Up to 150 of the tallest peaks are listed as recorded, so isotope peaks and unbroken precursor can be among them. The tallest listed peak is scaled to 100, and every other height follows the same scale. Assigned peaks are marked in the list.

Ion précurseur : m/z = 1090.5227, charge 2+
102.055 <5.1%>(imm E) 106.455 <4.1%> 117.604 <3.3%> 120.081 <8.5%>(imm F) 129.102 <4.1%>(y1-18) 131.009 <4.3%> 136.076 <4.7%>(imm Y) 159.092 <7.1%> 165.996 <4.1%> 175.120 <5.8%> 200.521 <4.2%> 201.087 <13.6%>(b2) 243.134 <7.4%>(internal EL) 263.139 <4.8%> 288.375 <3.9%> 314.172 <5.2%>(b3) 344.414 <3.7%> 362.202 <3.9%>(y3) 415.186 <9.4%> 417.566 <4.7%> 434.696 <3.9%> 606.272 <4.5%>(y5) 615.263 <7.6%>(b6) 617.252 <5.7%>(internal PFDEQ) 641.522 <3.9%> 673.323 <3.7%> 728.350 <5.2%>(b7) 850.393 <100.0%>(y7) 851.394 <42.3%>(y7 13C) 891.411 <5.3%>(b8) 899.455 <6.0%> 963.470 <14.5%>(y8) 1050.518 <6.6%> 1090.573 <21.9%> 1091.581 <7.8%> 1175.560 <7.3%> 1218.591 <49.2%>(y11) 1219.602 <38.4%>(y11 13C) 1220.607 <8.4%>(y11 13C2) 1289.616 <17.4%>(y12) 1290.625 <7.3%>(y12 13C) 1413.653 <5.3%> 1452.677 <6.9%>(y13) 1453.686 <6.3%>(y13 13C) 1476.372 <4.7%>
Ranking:
#1 AELEGDIYAPSAIPFDEQSK	confident, 99%
Modifications: none
Precursor error: -0.6 ppm
Intensity explained: 74%
Cleavages seen: 10 of 19
Protein match: NADPH dehydrogenase (namA, A0AAP3YCL0)
Residues: 110-129
Neutral mass: 2179.031 Da
Order taken from the database: A1-E2, E4-D6, P10-A12, P14-F15, D16-E17, Q18-K20

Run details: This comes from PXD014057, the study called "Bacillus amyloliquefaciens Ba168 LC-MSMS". The sample under study is from Bacillus amyloliquefaciens. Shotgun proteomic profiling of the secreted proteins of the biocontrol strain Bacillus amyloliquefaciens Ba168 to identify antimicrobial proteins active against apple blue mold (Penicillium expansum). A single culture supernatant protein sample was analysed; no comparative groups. Sample details: strain: Ba168 (CGMCC 6462); material: culture supernatant proteins; medium: inorganic nitrogen medium (glucose, ammonium sulfate); time: 72 h; extract: ammonium sulfate precipitate, tryptic digest. Protease for the digest: trypsin. MS used: Q Exactive.